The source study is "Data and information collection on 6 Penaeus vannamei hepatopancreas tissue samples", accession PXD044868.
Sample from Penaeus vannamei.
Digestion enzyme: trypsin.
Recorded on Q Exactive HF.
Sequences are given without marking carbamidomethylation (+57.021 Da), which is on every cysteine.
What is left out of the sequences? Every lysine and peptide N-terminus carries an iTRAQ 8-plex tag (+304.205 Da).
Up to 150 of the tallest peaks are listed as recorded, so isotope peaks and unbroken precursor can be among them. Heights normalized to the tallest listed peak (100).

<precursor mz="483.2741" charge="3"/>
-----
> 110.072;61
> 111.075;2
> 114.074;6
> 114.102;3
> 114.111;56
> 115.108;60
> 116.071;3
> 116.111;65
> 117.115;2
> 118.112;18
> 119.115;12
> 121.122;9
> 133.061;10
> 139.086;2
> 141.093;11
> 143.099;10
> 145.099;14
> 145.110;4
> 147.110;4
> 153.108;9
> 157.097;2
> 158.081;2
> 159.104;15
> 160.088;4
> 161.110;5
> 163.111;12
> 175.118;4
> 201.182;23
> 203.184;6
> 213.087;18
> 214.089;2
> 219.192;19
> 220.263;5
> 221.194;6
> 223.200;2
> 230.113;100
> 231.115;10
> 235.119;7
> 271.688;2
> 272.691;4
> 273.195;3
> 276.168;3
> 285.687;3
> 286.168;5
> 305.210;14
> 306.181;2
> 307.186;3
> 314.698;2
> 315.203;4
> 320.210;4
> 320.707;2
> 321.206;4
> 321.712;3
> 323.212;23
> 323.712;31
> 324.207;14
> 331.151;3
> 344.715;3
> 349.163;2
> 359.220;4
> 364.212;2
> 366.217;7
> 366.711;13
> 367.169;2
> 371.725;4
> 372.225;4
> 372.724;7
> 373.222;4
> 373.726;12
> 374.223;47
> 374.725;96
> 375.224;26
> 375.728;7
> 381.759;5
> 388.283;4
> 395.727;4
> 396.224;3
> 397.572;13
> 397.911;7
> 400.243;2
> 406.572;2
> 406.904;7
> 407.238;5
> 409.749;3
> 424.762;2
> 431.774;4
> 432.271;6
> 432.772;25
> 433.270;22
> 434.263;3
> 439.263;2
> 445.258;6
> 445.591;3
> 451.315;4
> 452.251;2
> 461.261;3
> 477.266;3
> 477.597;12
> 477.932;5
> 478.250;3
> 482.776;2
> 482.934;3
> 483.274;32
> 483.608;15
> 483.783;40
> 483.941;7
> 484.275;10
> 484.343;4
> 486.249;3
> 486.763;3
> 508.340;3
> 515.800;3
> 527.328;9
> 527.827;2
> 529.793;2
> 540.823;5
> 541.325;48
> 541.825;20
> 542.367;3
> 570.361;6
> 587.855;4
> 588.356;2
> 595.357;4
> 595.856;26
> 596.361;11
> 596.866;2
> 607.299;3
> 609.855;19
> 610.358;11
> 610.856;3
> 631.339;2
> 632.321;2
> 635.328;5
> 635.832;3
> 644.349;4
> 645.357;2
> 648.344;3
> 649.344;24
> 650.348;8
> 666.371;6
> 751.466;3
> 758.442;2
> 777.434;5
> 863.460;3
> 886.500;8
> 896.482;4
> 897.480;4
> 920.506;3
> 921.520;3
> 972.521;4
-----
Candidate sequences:
  QTDKHPN	90%
Elemental formula: C48[13C]14H102N18[15N]2O19; Monoisotopic mass: 1446.8040 Da; Share of listed intensity explained: 44%; Bonds covered: 4 of 6; Neutral mass: 1446.800 Da; Order not fixed by the main ion series: Q1-D3
Fragment matches:
133.06 y1
230.11 y2
367.17 y3
400.24 y4(2+)
649.34 b3
541.33 b4(2+)
609.86 b5(2+)
213.09 y2-17
349.16 y3-18
896.48 y5-18
631.34 b3-18
632.32 b3-17
477.27 p-18(3+)
477.60 p-17(3+)
483.27 p(3+)
110.07 imm H
305.21 intact tag
114.10 reporter ion
114.11 reporter ion
115.11 reporter ion
116.11 reporter ion
117.12 reporter ion
118.11 reporter ion
119.12 reporter ion
121.12 reporter ion
111.08 imm H+i
214.09 y2-17+i
231.12 y2+i
477.93 p-17(3+)+i
483.61 p(3+)+i
483.94 p(3+)+2i
484.28 p(3+)+3i
541.83 b4(2+)+i
610.36 b5(2+)+i
610.86 b5(2+)+2i
650.35 b3+i
897.48 y5-18+i